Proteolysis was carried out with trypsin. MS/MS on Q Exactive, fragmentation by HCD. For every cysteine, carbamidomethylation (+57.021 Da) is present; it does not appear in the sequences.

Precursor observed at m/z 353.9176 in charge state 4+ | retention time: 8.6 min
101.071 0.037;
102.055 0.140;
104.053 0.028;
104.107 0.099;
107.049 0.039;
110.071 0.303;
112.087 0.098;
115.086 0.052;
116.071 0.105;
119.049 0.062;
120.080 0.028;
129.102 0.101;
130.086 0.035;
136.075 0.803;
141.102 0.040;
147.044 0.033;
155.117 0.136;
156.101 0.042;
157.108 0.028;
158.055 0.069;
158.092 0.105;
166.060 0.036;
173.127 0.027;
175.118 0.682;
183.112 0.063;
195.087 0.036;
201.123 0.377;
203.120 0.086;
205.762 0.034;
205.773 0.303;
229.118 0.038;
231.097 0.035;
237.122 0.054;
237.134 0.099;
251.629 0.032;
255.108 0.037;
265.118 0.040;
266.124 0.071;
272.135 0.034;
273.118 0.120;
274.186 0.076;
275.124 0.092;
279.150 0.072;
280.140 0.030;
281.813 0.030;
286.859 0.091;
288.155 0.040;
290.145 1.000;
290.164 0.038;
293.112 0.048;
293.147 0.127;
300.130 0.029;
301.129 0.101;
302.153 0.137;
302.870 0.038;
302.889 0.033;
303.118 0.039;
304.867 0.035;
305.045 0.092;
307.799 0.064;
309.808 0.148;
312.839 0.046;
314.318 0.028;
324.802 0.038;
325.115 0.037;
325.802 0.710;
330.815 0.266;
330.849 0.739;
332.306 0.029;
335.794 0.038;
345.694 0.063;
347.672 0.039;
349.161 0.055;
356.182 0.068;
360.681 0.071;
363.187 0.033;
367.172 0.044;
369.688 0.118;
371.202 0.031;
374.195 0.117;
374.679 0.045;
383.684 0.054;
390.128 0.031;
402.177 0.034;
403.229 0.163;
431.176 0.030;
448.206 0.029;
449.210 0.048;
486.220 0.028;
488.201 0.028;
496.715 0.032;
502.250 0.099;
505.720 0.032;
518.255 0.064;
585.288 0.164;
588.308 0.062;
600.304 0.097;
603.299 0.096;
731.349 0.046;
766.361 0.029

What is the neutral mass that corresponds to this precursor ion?
Subtract 1.00728 from the m/z and multiply the result by 4: 1411.641 Da.

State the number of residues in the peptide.
A total of 11 residues.

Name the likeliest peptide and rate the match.
VHHQTYEDIDR [99%]

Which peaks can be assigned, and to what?
imm Q 101.07 | imm E 102.06 | imm H 110.07 | imm R-NH3 112.09 | imm Y 136.08 | y1-H2O 157.11 | y1-NH3 158.09 | y1 175.12 | internal DI-CO 201.12 | internal DI 229.12 | internal TY-CO 237.12 | b2 237.13 | b4++ 251.63 | internal TY 265.12 | internal HQ 266.12 | y2-H2O 272.14 | y2-NH3 273.12 | internal HH 275.12 | y2 290.15 | internal YE 293.11 | b5-H2O++ 293.15 | b5++ 302.15 | internal HQT-H2O 349.16 | b3-H2O 356.18 | internal HQT 367.17 | b3 374.20 | b6-H2O++ 374.68 | b6++ 383.68 | y3 403.23 | b7++ 448.21 | b8-H2O++ 496.72 | b4 502.25 | b8++ 505.72 | y4 518.26 | b5-H2O 585.29 | b5 603.30 | b6 766.36

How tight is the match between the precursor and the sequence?
The m/z should be 353.9193 in theory, so the error is -4.8 ppm.

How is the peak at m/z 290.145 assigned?
m/z 290.145 is labelled y2, which refers to the last 2 residues (DR), charge 1+.

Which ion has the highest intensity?
m/z 290.145: y2, the last 2 residues (DR), charge 1+.

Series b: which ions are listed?
b2, b3, b4, b5, b6, b7 and b8.